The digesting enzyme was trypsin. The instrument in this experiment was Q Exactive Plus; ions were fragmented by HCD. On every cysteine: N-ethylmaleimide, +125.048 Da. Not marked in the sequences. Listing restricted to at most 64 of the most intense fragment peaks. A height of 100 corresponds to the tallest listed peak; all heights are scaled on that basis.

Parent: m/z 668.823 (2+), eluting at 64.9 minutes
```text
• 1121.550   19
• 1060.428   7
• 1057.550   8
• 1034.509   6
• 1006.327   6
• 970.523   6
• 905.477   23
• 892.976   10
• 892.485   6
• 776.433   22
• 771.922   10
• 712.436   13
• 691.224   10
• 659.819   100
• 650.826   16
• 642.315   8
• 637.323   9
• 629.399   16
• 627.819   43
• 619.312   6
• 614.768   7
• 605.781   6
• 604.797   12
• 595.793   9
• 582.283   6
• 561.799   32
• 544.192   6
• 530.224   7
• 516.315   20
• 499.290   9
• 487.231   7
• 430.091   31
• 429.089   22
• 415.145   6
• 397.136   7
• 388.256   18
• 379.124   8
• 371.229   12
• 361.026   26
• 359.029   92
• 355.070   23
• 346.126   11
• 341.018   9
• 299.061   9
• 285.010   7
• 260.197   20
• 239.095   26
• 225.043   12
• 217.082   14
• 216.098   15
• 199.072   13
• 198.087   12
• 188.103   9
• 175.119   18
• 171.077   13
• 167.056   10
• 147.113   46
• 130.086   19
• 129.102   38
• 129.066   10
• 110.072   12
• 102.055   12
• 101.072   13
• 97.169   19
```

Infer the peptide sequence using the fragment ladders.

Neutral precursor mass: 1335.631 Da, from m/z 668.823 at charge 2+.

y ions, from the C-terminus, starting at water plus a proton (19.018):
y1 147.113: +128.095 = K
y2 260.197: +113.084 = L/I
y3 388.256: +128.059 = Q
y4 516.315: +128.059 = Q
y5 629.399: +113.084 = L/I
y6 776.433: +147.034 = M(+15.99)
y7 905.477: +129.044 = E
y9 1121.550: +216.073 = a gap that may be D + T, or E + S (this step gives no order)
Remaining mass between the last y ion and MH+: 215.09 = a gap that may be N + T, or Q + S (this step gives no order)

These steps get as far as {215.09}{216.073}EM(ox)LQQLK, leaving the gaps open. L stands for leucine or isoleucine, which have the same mass.

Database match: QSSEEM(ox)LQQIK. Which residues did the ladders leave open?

215.09 = QS (calculated 215.091)
216.073 = SE (calculated 216.075)
The peptide's calculated mass is 1335.634 Da.

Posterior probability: 99%
Identified fragments:
a1: 101.072
imm(E): 102.055
y1-H2O: 129.102
y1-NH3: 130.086
y1: 147.113
a2: 188.103
b2-H2O: 198.087
b2-NH3: 199.072
b2: 216.098
internal SE: 217.082
y2: 260.197
internal SEE: 346.126
y3-NH3: 371.229
y3: 388.256
b4-NH3: 415.145
y4-NH3: 499.290
y4: 516.315
b5-NH3: 544.192
y10-H2O²⁺: 595.793
y10²⁺: 604.797
y5: 629.399
p-H2O²⁺: 659.819
b6-NH3: 691.224
y6-CH4SO: 712.436
y6: 776.433
y7: 905.477
y8-CH4SO: 970.523
y9-CH4SO: 1057.550
b9-NH3: 1060.428
y9: 1121.550